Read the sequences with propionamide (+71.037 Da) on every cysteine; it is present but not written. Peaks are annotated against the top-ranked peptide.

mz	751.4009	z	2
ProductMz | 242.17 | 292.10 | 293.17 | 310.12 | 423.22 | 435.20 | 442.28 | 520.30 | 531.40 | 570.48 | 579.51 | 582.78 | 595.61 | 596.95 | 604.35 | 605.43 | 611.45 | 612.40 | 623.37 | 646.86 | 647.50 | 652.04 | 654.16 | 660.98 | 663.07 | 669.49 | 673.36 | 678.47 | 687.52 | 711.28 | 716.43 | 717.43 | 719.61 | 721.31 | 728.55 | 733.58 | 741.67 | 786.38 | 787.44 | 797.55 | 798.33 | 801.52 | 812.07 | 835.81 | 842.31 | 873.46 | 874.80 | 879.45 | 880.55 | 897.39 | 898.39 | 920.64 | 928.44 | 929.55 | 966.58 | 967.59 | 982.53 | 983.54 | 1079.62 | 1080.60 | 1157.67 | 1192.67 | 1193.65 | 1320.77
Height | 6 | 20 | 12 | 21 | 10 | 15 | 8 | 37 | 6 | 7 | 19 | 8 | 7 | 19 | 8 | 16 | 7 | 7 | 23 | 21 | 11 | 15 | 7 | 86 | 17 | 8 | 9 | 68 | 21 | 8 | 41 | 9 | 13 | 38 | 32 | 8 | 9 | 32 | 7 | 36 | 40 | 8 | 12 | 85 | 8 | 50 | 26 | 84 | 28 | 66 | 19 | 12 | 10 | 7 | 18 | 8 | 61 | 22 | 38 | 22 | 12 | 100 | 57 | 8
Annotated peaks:
b2 242.17
y2-H2O 292.10
y2 310.12
y3 423.22
b4 520.30
b10²⁺ 596.95
y5-H2O 605.43
y5 623.37
b11²⁺ 660.98
b6 716.43
b6 isotope 717.43
y6 786.38
y6 isotope 787.44
b7 879.45
b7 isotope 880.55
b8 966.58
b8 isotope 967.59
y8 982.53
y8 isotope 983.54
b9 1079.62
b9 isotope 1080.60
b10 1192.67
b10 isotope 1193.65
b11 1320.77
First choice: LKDYPVYSLIQY
Probability correct: 99%
Close rivals: nothing close
Chemical formula: C73H108N14O20
Theoretical neutral mass: 1500.7864 Da
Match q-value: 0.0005
Neutral mass: 1500.787 Da
Order not shown by the fragments: L1-K2, D3-Y4, P5-V6

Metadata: Differential ultracentrifugation (10 000 S and 100 S), protein extraction, SDS-PAGE with 10 slices per lane, in-gel trypsin digestion, C18 ZipTip cleanup, Easy-nLC II nano-HPLC with LTQ Orbitrap Velos MS/MS. Conditions of this sample: run type: fraction series; organism: Methanosaeta and Candidatus Velamenicoccus archaeovorus (enrichment culture); material: cells; medium: methanogenic medium with limonene as carbon source; fraction: gel slice 10. The protease here was trypsin. Which instrument and fragmentation? LTQ Orbitrap Velos and CID. The fragment scans are low resolution (about ±0.5 m/z).